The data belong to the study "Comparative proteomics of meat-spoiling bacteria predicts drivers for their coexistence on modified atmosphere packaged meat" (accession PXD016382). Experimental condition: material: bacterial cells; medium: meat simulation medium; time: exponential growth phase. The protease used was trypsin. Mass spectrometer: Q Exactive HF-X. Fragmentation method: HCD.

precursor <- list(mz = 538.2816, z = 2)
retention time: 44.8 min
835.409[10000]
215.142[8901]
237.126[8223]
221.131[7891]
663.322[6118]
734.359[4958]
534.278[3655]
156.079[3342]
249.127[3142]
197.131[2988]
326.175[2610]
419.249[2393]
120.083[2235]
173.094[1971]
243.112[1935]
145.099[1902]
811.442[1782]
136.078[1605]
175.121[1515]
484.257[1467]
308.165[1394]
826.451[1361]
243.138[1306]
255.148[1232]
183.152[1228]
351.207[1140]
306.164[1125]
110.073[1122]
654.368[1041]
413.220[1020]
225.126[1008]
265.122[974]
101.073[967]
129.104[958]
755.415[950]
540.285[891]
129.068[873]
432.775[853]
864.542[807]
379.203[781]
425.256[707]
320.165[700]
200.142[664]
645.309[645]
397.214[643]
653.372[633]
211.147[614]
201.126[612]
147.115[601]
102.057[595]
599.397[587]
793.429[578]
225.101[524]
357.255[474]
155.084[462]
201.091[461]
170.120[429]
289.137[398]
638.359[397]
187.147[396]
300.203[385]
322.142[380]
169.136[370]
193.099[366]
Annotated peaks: 110.073 [imm H], 136.078 [imm Y], 156.079 [y1], 237.126 [a2], 255.148 [y2], 265.122 [b2], 322.142 [b3], 425.256 [y4], 540.285 [y5], 653.372 [y6], 793.429 [y8-18], 811.442 [y8]
Rank 1: TYGTIDGLVH - fairly high, 95%
Mods: none
Formula: C48H74N12O16
Monoisotopic mass: 1074.5346 Da
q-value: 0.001
Cleavage: one end was not made by the enzyme
Stretches of unproven order: T1-Y2, G7-L8